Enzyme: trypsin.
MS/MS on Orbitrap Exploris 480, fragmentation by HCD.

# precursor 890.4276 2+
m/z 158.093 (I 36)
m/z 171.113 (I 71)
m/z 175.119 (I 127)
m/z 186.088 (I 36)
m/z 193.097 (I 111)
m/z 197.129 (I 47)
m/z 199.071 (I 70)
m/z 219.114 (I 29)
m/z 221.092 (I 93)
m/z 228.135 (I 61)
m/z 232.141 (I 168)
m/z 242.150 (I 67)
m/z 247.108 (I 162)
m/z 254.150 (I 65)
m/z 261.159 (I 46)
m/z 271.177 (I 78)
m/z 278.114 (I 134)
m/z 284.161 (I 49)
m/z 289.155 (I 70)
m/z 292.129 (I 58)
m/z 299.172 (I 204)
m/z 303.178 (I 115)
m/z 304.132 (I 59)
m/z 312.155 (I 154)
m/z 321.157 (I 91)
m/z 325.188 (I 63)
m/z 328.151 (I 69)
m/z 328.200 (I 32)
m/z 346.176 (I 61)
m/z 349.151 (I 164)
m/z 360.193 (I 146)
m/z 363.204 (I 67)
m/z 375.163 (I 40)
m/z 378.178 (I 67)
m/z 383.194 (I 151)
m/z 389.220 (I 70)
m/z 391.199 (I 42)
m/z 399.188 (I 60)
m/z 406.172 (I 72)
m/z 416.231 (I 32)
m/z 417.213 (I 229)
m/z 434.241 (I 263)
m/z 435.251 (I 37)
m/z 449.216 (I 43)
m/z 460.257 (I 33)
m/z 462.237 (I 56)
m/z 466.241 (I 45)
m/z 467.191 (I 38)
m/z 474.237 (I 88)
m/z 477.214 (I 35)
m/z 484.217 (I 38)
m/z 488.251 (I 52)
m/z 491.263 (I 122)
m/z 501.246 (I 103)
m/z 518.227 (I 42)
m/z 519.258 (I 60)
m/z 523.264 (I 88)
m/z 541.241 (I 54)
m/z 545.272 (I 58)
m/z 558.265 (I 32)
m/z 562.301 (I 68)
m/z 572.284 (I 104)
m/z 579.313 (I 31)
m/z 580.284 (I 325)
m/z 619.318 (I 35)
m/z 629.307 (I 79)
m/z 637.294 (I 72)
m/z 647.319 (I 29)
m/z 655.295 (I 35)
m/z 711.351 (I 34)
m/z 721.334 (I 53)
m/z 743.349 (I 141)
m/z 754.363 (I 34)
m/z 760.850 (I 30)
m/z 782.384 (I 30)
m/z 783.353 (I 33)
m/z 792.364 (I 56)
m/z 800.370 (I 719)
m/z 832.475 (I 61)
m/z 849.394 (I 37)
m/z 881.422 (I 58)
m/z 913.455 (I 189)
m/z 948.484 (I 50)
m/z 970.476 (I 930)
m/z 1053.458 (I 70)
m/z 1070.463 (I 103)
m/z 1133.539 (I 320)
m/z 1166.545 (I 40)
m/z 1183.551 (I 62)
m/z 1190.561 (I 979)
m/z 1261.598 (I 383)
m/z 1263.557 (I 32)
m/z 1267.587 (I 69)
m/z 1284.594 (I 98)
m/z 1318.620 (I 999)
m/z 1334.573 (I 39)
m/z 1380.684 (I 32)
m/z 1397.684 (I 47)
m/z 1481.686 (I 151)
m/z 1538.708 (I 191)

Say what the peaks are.
y1-NH3	158.093
GL internal	171.113
y1	175.119
GAG internal	186.088
GY-CO internal	193.097
GY internal	221.092
GLG internal	228.135
y2	232.141
b3	242.150
a4	271.177
GYG internal	278.114
YGA internal	292.129
b4	299.172
y3	303.178
GYGA internal	349.151
GLGY internal	391.199
a5	434.241
y4-NH3	449.216
b5	462.237
y4	466.241
a6	491.263
b6-H2O	501.246
b6	519.258
y5	523.264
b7-H2O	572.284
y6	580.284
a8	619.318
b8-H2O	629.307
b8	647.319
y7	743.349
b9-H2O	792.364
y8	800.370
b10-H2O	849.394
parent-H2O 2+	881.422
y9	913.455
y10	970.476
y11	1133.539
y12	1190.561
y13	1261.598
y14	1318.620
y15	1481.686
y16	1538.708

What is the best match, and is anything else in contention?
AGLGYGAGYGLGYGGYAGR (confidence 0.99)

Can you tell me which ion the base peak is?
The annotation at m/z 1318.620 is y14, which stands for the last 14 residues (GAGYGLGYGGYAGR), charge 1+.

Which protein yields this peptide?
Chorion class B (BmCho-123, A0A0K2S3R4), residues 132 to 150; number of other genes with the same peptide: 1.